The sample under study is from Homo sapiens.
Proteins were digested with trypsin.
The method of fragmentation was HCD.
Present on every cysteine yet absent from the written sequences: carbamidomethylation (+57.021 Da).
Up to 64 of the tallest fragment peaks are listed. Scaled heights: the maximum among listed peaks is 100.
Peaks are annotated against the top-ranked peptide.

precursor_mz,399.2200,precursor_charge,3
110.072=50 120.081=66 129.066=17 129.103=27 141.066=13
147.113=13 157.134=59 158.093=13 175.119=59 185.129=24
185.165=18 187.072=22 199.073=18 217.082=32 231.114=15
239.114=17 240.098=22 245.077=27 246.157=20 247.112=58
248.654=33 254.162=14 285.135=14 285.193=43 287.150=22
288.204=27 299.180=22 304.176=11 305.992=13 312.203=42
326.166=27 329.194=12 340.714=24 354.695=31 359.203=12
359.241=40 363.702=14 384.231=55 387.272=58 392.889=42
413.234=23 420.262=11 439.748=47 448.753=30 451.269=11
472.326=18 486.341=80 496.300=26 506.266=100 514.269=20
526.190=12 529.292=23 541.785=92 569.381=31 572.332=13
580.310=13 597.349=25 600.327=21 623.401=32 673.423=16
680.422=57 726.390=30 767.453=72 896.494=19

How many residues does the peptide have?
The peptide has 11 residues.

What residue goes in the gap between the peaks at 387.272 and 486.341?
The spacing of 99.069 matches valine (V), whose residue mass is 99.068.

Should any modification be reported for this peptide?
The answer is no.

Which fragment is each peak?
y1 +R 175.119, y2 +L 288.204, y3 +V 387.272, y4 +V 486.341, y5 +H 623.401, y5^2 312.203, y6 +G 680.422, y6^2 340.714, y7 +S 767.453, y7^2 384.231, y8 +E 896.494, y8^2 448.753, y9^2 +D 506.266, y10^2 +A 541.785, b2 +LA 185.129, y1-NH3 158.093, y8-H2O^2 439.748, a2 157.134, AD internal 187.072, ES-H2O internal 199.073, ES internal 217.082, DE internal 245.077, imm(H) 110.072

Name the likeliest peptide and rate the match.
{"LADESGHVVLR": "99%"}

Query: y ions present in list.
y1, y2, y3, y4, y5, y6, y7, y8, y9 and y10.

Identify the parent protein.
Erythropoietin receptor (EPOR, P19235), residues 155 to 165.